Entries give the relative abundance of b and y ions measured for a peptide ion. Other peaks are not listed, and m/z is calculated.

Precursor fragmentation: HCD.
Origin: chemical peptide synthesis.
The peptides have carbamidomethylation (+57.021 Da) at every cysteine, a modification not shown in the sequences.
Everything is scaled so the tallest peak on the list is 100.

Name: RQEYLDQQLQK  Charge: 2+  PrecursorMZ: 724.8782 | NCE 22
147.1128,27 (y1)
275.1714,37 (y2)
285.1670,4 (b2)
388.2554,17 (y3)
414.2096,14 (b3)
467.2249,6 (b7++)
516.3140,7 (y4)
531.2542,23 (b8++)
577.2729,9 (b4)
587.7962,23 (b9++)
644.3726,89 (y5)
651.8255,16 (b10++)
690.3569,18 (b5)
805.3839,100 (b6)
1035.5470,4 (y8)
1061.5011,24 (b8)
1174.5851,38 (b9)
1292.6481,4 (y10)
1302.6437,24 (b10)

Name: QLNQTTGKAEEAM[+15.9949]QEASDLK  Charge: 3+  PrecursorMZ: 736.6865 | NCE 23
147.1128,14 (y1)
242.1499,36 (b2)
260.1969,36 (y2)
356.1928,21 (b3)
462.2558,14 (y4)
469.2184,14 (y8++)
504.7370,14 (y9++)
533.2930,21 (y5)
662.3356,21 (y6)
761.8563,29 (y14++)
790.3941,36 (y7)
812.3802,50 (y15++)
862.9040,71 (y16++)
926.9333,29 (y17++)
937.4295,21 (y8)
974.9313,14 (b18++)
983.9548,100 (y18++)
1008.4666,14 (y9)

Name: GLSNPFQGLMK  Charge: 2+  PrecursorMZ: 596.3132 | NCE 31
147.1128,8 (y1)
171.1128,25 (b2)
258.1448,7 (b3)
278.1533,8 (y2)
372.1878,2 (b4)
391.2374,2 (y3)
410.7229,42 (y7++)
448.2588,15 (y4)
467.7444,3 (y8++)
576.3174,9 (y5)
723.3858,12 (y6)
744.3675,2 (b7)
820.4386,100 (y7)
934.4815,13 (y8)
1021.5135,24 (y9)

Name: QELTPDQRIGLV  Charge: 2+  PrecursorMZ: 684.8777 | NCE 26
118.0863,1 (y1)
231.1703,2 (y2)
258.1085,18 (b2)
371.1925,13 (b3)
449.2613,22 (y8++)
472.2402,12 (b4)
499.7851,7 (y9++)
557.3770,4 (y5)
569.7962,2 (b10++)
626.3383,4 (b11++)
800.4625,3 (y7)
897.5153,100 (y8)
998.5629,28 (y9)
1111.6470,25 (y10)

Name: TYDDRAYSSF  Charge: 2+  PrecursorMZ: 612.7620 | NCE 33
166.0863,61 (y1)
253.1183,34 (y2)
265.1183,12 (b2)
326.1403,2 (b5++)
340.1503,3 (y3)
380.1452,3 (b3)
651.2733,11 (b5)
722.3104,12 (b6)
730.3519,10 (y6)
845.3788,21 (y7)
885.3737,23 (b7)
960.4058,100 (y8)
972.4058,21 (b8)
1059.4377,14 (b9)
1123.4691,10 (y9)

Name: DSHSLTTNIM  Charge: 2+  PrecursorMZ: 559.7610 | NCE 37
150.0583,100 (y1)
263.1424,24 (y2)
340.1252,45 (b3)
427.1572,83 (b4)
540.2413,68 (b5)
641.2889,55 (b6)
742.3366,14 (b7)
856.3795,52 (b8)

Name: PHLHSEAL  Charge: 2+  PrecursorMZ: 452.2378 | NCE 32
132.1019,94 (y1)
203.1390,36 (y2)
235.1190,57 (b2)
243.1346,25 (b4++)
286.6506,21 (b5++)
348.2030,24 (b3)
351.1719,52 (b6++)
386.6905,100 (b7++)
485.2619,18 (b4)
556.2725,13 (y5)
572.2939,12 (b5)
701.3365,16 (b6)
772.3737,19 (b7)
806.4155,10 (y7)

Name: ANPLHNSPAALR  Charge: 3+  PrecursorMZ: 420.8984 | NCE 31
175.1190,26 (y1)
186.0873,39 (b2)
264.1686,19 (y5++)
288.2030,11 (y2)
359.2401,31 (y3)
430.2773,48 (y4)
433.2356,67 (y8++)
489.7776,12 (y9++)
527.3300,100 (y5)
533.2831,1 (b5)
538.3040,31 (y10++)
614.3621,31 (y6)
647.3260,1 (b6)
728.4050,56 (y7)
734.3580,2 (b7)
865.4639,30 (y8)
978.5479,5 (y9)

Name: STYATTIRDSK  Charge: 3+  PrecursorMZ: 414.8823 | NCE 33
147.1128,21 (y1)
189.0870,37 (b2)
234.1448,86 (y2)
349.1718,7 (y3)
360.2060,12 (y6++)
410.7298,35 (y7++)
446.2484,37 (y8++)
505.2729,19 (y4)
527.7800,12 (y9++)
618.3569,35 (y5)
719.4046,70 (y6)
820.4523,100 (y7)
891.4894,60 (y8)

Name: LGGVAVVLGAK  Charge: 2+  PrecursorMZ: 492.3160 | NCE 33
147.1128,8 (y1)
171.1128,38 (b2)
218.1499,6 (y2)
228.1343,55 (b3)
275.1714,30 (y3)
327.2027,14 (b4)
388.2554,38 (y4)
398.2398,8 (b5)
487.3239,34 (y5)
497.3082,8 (b6)
586.3923,33 (y6)
596.3766,6 (b7)
657.4294,100 (y7)
756.4978,10 (y8)
813.5193,34 (y9)
870.5407,86 (y10)